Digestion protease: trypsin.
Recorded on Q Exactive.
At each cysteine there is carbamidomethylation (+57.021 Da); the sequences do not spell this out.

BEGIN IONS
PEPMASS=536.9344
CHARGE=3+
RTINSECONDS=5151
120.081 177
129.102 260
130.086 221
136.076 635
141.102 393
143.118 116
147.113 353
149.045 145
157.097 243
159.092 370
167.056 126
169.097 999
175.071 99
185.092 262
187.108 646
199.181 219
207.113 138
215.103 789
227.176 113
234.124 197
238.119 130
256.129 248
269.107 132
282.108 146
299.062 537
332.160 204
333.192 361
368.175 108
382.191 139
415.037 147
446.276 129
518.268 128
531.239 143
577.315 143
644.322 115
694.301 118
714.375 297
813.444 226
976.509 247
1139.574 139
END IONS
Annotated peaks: 169.097 (internal PA); 215.103 (b2); 187.108 (a2); 136.076 (imm. Y); 141.102 (internal PA-CO); 159.092 (imm. W); 333.192 (y2); 147.113 (y1); 714.375 (y5); 185.092 (internal SP); 129.102 (y1-H2O); 256.129 (internal SPA); 976.509 (y7); 157.097 (internal SP-CO); 813.444 (y6); 130.086 (y1-NH3); 332.160 (internal PAY); 531.239 (internal YVHM); 577.315 (y4); 1139.574 (y8); 382.191 (internal HMI); 269.107 (internal HM); 238.119 (internal SPA-H2O); 446.276 (y3); 368.175 (internal VHM)
First choice: VDSPAYYVHMIWK
Match confidence: high, 99%
Modifications: none
Bonds covered: 9 of 12
Measured neutral mass: 1607.781 Da